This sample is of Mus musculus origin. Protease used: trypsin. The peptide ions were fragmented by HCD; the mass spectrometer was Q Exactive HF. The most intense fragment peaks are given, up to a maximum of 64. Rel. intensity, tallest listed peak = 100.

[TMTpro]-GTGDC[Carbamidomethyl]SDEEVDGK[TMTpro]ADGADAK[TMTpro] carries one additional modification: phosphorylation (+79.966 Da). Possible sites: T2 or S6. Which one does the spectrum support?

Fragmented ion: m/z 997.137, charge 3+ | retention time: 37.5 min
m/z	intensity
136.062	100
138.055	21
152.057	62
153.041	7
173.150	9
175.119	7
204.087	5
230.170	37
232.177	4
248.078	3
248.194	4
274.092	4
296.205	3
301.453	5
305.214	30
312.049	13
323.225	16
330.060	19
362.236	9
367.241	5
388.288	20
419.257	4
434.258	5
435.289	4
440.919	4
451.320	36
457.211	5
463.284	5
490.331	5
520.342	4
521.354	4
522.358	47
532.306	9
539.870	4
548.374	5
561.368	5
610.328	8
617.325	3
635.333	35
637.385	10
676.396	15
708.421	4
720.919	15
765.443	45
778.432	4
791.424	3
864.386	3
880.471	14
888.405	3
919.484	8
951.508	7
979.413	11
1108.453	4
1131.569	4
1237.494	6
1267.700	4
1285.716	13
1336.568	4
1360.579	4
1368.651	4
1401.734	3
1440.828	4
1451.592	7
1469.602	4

Position of the modification: S6. Written out: [TMTpro]-GTGDC[Carbamidomethyl]S[Phospho]DEEVDGK[TMTpro]ADGADAK[TMTpro]. Modification at S6 explains b2 at 463.284 and b4 at 635.333; modification at T2 does not.

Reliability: 99%
Explained peaks: 305.214 is whole tag; 362.236 is b1; 435.289 is a2; 451.320 is y1; 463.284 is b2; 522.358 is y2; 561.368 is GK[TMTpro]A internal; 617.325 is b4-H2O; 635.333 is b4; 637.385 is y3; 676.396 is DGK[TMTpro]A internal; 708.421 is y4; 720.919 is y9 2+; 765.443 is y5; 778.432 is y10 2+; 864.386 is b6-H3PO4; 880.471 is y6; 951.508 is y7; 979.413 is b7-H3PO4; 1108.453 is b8-H3PO4; 1237.494 is b9-H3PO4; 1336.568 is b10-H3PO4; 1440.828 is y9; 1451.592 is b11-H3PO4